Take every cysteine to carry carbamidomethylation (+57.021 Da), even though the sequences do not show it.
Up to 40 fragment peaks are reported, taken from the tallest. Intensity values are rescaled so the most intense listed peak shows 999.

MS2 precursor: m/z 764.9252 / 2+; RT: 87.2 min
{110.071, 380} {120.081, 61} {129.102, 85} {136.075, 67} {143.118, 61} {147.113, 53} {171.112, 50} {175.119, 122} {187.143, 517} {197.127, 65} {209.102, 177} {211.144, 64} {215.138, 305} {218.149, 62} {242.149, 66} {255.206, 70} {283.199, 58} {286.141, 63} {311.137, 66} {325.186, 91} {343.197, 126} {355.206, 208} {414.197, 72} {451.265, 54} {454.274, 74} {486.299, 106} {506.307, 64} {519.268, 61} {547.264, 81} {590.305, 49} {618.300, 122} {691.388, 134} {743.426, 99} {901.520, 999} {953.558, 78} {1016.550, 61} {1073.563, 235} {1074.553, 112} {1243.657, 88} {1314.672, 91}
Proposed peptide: TLAGLGDPLGQAFLR
Reliability: 99%
Other candidates: none in contention
Theoretical neutral mass: 1527.8409 Da | Error: -3.3 ppm | Explained intensity: 58% | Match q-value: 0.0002 | Species: Nitrospira moscoviensis | Measured neutral mass: 1527.836 Da | Stretches of unproven order: T1-L2, A3-G4, P8-L9, G10-Q11, A12-L14
Labelled peaks:
901.520 → y8
187.143 → a2
215.138 → b2
1073.563 → y10
691.388 → y6
343.197 → b4
175.119 → y1
325.186 → b4-H2O
242.149 → internal-LAG
197.127 → b2-H2O
211.144 → internal-PL
506.307 → y4
286.141 → internal-LGD
1016.550 → y9
120.081 → immonium F
143.118 → internal-GL-CO
451.265 → y8++
171.112 → internal-GL

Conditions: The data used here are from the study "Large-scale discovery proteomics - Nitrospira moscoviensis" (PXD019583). This one is from Nitrospira moscoviensis. The sample: run type: fraction series; strain: M-1; genome: NZ_CP011801.1; material: cells; medium: NOB mineral salts medium with nitrite; setting: membrane bioreactor, steady state; extract: soluble protein fraction, high pH reversed-phase fractionated; fraction: high pH fraction 7. The proteins underwent trypsin digestion. Measured on Q Exactive.